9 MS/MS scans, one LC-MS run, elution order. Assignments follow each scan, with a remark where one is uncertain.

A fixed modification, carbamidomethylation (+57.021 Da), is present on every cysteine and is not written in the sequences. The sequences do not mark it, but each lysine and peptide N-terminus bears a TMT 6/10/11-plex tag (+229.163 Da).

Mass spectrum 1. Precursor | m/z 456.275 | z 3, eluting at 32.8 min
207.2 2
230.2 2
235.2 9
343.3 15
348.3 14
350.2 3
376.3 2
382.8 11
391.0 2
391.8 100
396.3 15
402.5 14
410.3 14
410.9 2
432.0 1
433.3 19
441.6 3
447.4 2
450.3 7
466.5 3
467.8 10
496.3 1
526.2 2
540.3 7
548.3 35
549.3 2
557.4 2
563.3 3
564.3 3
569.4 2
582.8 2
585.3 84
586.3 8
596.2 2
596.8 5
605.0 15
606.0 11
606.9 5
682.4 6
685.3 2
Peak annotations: 391.8 y5^2, 585.3 b3, 548.3 y3, 433.3 y2, 343.3 b1, 410.3 b5^2, 467.8 b6^2, 586.3 b3+i, 682.4 b4, 549.3 y3+i, 557.4 a3, 376.3 y1
Suggested sequence: ILEPHN[+0.9840]GK - high

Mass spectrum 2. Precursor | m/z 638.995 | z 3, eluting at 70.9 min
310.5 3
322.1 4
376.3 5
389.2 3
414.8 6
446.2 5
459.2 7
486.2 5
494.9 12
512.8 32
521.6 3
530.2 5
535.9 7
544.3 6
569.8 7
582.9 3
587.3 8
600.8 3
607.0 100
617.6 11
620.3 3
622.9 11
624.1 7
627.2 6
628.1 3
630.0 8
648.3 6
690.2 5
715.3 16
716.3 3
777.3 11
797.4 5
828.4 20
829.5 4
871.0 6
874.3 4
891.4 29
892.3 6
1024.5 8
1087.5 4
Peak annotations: 512.8 y8^2, 891.4 b6, 828.4 y6, 715.3 y5, 494.9 b7^2, 777.3 b5, 587.3 y4, 1024.5 y8, 459.2 y3, 569.8 y9^2, 871.0 b13^2, 414.8 y6^2, 648.3 b4, 892.3 b6+i, 544.3 b8^2, 797.4 b12^2, 322.1 y2, 874.3 b6-NH3, 1087.5 b8, 829.5 y6+i, 600.8 b9^2, 620.3 a4, 716.3 y5+i
Suggested sequence: SD[-18.0106]SFENPVLQQHFR - very low; alternatively SDS[-18.0106]FENPVLQQHFR - very low; alternatively S[-18.0106]DSFENPVLQQHFR - very low
Same sequence; the site is what is uncertain.

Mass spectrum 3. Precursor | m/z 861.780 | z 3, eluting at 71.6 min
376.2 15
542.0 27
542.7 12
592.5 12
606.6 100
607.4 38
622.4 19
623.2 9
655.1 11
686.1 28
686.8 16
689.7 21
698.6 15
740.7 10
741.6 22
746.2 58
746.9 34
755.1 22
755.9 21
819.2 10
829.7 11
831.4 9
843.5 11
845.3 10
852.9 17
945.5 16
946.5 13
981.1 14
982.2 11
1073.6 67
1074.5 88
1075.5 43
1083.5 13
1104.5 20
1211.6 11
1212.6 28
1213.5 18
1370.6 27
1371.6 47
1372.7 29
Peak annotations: 606.6 b8^2, 1073.6 y7, 686.1 y10^2, 1370.6 y10, 542.0 b7^2, 741.6 y11-H2O^2, 755.1 b11^2, 622.4 b3, 945.5 b6, 698.6 b10^2, 376.2 y1, 655.1 b9^2, 1211.6 b8, 819.2 y12^2, 623.2 b3+i
Suggested sequence: QTYPPEHEPSIPENLEDK via the M+2 peak - fairly high

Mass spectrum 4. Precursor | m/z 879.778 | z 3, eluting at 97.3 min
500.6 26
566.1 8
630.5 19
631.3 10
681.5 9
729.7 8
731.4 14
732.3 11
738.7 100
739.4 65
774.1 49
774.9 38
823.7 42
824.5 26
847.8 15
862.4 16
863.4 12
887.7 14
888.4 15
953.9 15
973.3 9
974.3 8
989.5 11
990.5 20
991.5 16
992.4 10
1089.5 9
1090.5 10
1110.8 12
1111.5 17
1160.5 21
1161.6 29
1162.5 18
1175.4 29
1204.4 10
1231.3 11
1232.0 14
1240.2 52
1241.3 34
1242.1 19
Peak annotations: 738.7 b9^2, 774.1 b10^2, 823.7 b11^2, 1175.4 y18^2, 500.6 b5^2, 1160.5 y10, 990.5 y8, 630.5 b7^2, 991.5 y8+i, 862.4 y7, 731.4 y6, 887.7 b12^2, 1110.8 y17^2, 1231.3 b18^2, 1089.5 y9, 566.1 b6^2
Suggested sequence: GEKPEMETDAVQMANEELR via the M+2 peak - high

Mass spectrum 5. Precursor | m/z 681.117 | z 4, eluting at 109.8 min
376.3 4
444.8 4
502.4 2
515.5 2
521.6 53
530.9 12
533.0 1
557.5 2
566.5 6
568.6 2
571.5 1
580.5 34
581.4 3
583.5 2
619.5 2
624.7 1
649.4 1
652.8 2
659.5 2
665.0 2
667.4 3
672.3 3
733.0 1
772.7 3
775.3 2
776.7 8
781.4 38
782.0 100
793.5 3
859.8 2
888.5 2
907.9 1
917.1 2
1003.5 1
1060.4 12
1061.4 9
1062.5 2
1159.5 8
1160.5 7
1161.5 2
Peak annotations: 521.6 y10^3, 781.4 y10^2, 580.5 b9^2, 530.9 b8^2, 1060.4 b8, 1061.4 b8+i, 1159.5 b9, 1160.5 b9+i, 376.3 y1, 775.3 b5, 859.8 y12^2, 583.5 y6^2
Suggested sequence: SLDDDLDGVPLDATEDSKK via the M+1 peak - high

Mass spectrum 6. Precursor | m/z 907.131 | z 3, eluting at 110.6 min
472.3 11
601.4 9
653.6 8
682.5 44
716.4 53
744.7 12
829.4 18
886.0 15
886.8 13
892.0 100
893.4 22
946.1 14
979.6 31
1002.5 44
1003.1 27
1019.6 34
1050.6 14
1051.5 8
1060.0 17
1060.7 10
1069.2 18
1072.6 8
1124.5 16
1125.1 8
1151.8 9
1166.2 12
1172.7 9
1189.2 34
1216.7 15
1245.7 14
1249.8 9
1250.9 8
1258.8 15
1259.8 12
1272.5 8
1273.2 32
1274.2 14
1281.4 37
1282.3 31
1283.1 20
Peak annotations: 716.4 b4, 682.5 y6, 1002.5 y19^2, 1019.6 b17^2, 1189.2 y22^2, 1273.2 b22^2, 829.4 b5, 1060.0 y20^2, 1124.5 y21^2, 1216.7 b21^2, 946.1 y18^2, 1050.6 y10-NH3, 1166.2 b20^2, 472.3 b2, 601.4 b3, 1072.6 b8-H2O, 1051.5 y10-NH3+i
Suggested sequence: LEEDISSSMTNS[+27.9949]TAASRPPVTLR - very low; alternatively LEEDISSS[+27.9949]MTNSTAASRPPVTLR - very low; alternatively LEEDISSSMT[+27.9949]NSTAASRPPVTLR - very low; alternatively LEEDIS[+27.9949]SSMTNSTAASRPPVTLR - very low
Same sequence; the site is what is uncertain.

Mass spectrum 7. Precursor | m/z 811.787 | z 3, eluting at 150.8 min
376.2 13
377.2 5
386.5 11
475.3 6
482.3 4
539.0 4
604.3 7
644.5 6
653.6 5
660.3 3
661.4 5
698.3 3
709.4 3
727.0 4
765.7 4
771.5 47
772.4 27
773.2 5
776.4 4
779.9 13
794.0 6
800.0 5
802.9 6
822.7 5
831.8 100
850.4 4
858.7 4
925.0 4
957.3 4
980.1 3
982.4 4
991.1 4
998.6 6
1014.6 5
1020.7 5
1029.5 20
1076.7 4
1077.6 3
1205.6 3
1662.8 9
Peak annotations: 831.8 b12^2, 771.5 y5, 772.4 y5+i, 1029.5 b16^2, 376.2 y1, 386.5 y5^2, 998.6 y7, 644.5 b9-H2O^2, 475.3 y2, 377.2 y1+i, 1076.7 b7, 850.4 b5, 1077.6 b7+i
Suggested sequence: EAYEQLLQTENLPAQVK via the M+1 peak - medium; alternatively EAYEQLLQ[+0.9840]TENLPAQVK - very low
A deamidated peptide is hard to tell from a heavier isotope of the unmodified one.

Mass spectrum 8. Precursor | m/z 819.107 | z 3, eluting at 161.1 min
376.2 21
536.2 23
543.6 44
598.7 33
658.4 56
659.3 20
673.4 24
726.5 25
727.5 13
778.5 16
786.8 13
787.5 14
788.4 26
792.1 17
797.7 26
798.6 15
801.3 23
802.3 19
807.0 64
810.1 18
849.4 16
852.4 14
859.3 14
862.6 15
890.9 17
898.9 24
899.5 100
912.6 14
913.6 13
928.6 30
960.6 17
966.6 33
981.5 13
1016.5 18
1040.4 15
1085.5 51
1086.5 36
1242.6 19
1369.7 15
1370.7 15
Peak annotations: 1085.5 y6, 543.6 y6^2, 1086.5 y6+i, 726.5 b5, 673.4 y3, 536.2 y2, 376.2 y1, 1369.7 b10, 1370.7 b10+i, 1040.4 b15^2, 912.6 b6, 859.3 y4, 981.5 b7-H2O, 727.5 b5+i
Suggested sequence: GLVQVWSLEQPEWHCK via the M+1 peak - fairly high

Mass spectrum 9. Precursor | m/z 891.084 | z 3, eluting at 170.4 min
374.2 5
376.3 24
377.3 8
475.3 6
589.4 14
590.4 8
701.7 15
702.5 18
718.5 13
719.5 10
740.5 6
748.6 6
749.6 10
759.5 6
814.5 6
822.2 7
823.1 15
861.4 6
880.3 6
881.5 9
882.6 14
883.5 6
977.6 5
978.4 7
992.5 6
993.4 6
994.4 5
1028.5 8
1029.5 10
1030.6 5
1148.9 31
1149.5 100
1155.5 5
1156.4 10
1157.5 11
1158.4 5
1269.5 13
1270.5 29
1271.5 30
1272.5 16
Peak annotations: 376.3 y1, 701.7 y9^2, 589.4 y3, 1269.5 b8, 718.5 y4, 1156.4 y16^2, 749.6 y10-H2O^2, 881.5 y5, 377.3 y1+i, 1028.5 y6, 475.3 y2, 992.5 b6, 861.4 b5, 1155.5 b7
Suggested sequence: EEEDEMYNPEFFYENVK via the M+1 peak - high

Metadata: Sample origin: Homo sapiens. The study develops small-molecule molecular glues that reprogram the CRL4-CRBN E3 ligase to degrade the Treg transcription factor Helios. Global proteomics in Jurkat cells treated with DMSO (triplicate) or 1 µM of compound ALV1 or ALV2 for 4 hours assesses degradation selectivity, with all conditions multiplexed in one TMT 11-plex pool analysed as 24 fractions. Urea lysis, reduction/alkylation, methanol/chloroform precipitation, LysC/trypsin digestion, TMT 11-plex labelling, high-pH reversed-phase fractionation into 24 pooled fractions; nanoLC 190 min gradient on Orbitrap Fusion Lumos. The sample: run type: fraction series; strain: Jurkat; material: cells; health: T-cell acute lymphoblastic leukemia cell line; time: 4 hours; tmt channels: vehicle (DMSO) x3, ALV1 1 µM, ALV2 1 µM; fraction: 6. Digestion enzyme: trypsin. Tandem mass spectra were obtained on Orbitrap Fusion Lumos by means of CID fragmentation. Fragments were measured at unit resolution, so match them within 0.5 m/z.